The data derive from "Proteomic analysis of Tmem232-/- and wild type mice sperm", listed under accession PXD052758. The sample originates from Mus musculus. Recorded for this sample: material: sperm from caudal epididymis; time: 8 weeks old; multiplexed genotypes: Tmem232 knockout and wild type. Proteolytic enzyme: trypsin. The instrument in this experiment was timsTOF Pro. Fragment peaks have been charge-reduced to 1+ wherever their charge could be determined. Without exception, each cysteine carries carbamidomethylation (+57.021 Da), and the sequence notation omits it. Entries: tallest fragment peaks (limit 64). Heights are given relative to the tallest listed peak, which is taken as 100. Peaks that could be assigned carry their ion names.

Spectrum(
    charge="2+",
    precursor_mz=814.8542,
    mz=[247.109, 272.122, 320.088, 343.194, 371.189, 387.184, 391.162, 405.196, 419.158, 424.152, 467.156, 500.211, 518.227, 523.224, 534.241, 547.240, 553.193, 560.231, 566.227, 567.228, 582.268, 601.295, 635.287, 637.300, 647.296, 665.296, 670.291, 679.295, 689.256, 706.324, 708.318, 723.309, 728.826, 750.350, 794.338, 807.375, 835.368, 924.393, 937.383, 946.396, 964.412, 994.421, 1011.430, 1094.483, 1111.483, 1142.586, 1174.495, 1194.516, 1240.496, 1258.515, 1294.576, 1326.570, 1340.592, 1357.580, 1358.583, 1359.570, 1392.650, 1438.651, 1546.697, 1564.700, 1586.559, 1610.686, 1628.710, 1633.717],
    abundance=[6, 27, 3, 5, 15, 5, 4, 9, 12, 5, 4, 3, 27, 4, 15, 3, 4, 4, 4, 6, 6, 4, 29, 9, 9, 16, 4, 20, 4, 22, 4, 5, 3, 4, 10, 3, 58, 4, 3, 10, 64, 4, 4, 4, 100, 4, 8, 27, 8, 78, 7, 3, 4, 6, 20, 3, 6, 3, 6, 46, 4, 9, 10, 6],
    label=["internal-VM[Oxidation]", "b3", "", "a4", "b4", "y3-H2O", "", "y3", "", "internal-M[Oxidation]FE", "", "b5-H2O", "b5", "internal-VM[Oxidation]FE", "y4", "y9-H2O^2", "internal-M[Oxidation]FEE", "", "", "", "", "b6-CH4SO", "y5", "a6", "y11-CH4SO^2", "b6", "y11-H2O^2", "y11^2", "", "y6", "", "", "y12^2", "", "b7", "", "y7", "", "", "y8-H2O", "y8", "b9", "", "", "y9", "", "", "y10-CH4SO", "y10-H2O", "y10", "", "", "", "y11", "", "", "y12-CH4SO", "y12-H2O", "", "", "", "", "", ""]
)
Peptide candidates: {"GDVVM[Oxidation]FEEATEEEK": 0.99}
Chemical formula: C68H105N15O29S
Calculated mass: 1627.6923 Da
Error: +0.9 ppm
Share of listed intensity explained: 75%
Cleavages seen: 10 of 13
Protein: Carboxylesterase 5A (Ces5a, Q6AW46)
Location: 469-482
Species: Mus musculus
Observed mass: 1627.694 Da
Order not fixed by the main ion series: G1-D2, E12-K14